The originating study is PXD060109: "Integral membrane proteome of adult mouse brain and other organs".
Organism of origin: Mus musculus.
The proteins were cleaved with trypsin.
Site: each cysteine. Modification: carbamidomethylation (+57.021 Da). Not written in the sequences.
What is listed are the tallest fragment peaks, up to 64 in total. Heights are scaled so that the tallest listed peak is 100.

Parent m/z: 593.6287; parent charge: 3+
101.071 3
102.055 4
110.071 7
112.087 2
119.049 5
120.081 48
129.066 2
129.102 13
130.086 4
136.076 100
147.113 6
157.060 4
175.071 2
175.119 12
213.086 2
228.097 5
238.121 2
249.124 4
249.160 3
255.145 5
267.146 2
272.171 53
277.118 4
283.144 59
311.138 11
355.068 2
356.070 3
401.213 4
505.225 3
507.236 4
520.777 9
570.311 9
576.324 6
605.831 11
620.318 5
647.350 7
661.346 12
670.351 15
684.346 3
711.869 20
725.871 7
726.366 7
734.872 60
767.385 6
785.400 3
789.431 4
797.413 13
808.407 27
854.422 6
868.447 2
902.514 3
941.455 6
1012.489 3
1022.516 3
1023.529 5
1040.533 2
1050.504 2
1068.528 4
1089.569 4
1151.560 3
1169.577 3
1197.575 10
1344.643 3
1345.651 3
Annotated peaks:
* 136.076 = Imm-Y
* 734.872 = y_13(2+)
* 283.144 = a_2
* 272.171 = y_2
* 120.081 = Imm-F
* 808.407 = y_14(2+)
* 670.351 = y_12(2+)
* 797.413 = y_7
* 175.119 = y_1
* 661.346 = y_12-H2O(2+)
* 311.138 = b_2
* 605.831 = y_11(2+)
* 570.311 = y_10(2+)
* 520.777 = y_9(2+)
* 726.366 = y_13-NH3(2+)
* 725.871 = y_13-H2O(2+)
* 255.145 = y_2-NH3
* 1023.529 = y_9-NH3
* 102.055 = Imm-E
* 249.124 = int(FE-CO)
* 401.213 = y_3
* 277.118 = int(FE)
* 112.087 = Imm-R-NH3
Likeliest peptide: YFET(+27.99)AVSRPGLEEPR
Probability correct: 90%
Share of listed intensity explained: 72%
Cleavages seen: 10 of 14
Species: Mus musculus
Neutral mass: 1777.864 Da
Residues the ladder does not order: S7-R8, P9-E12